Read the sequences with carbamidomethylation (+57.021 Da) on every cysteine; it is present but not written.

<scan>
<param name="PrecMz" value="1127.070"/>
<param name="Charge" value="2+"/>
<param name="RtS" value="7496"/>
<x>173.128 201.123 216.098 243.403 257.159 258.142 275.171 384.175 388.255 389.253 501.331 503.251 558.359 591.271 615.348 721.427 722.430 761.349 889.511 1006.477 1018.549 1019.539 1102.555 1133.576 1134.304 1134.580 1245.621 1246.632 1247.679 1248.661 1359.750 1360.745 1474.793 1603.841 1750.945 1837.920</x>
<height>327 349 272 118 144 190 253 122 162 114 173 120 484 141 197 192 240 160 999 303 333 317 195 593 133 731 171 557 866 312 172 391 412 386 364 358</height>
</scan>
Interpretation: SLSQSFEN(+0.98)LLDEPAYGLIQK, probability 80% or SLSQSFENLLDEPAYGLIQK as its M+1 isotope, probability 10%
Either deamidation, or the instrument picked a heavier isotope.
Protein: TBC1 domain family member 15 (Tbc1d15, A0A8C2MJC3)
Precursor neutral mass: 2252.125 Da
Peak labels under the best match:
mz,ion
173.128,a2
201.123,b2
216.098,int(SQ)
257.159,y2-H2O
258.142,y2-NH3
275.171,y2
388.255,y3
501.331,y4
503.251,b5
558.359,y5
615.348,int(PAYGLI)
721.427,y6
761.349,b7-H2O
889.511,y8
1018.549,y9
1102.555,b10-H2O
1133.576,y10
1134.580,y10 13C
1359.750,y12
1474.793,y13
1603.841,y14
1837.920,y16

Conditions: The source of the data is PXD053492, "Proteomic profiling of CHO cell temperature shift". The specimen is from Cricetulus griseus. Conditions of this sample: strain: CHO-K1 (monoclonal antibody producing); material: cells; medium: SFM-II; treatment: temperature shift to 31 °C. Peptides were generated by digestion with trypsin. Fragmentation: HCD; instrument: Orbitrap Eclipse.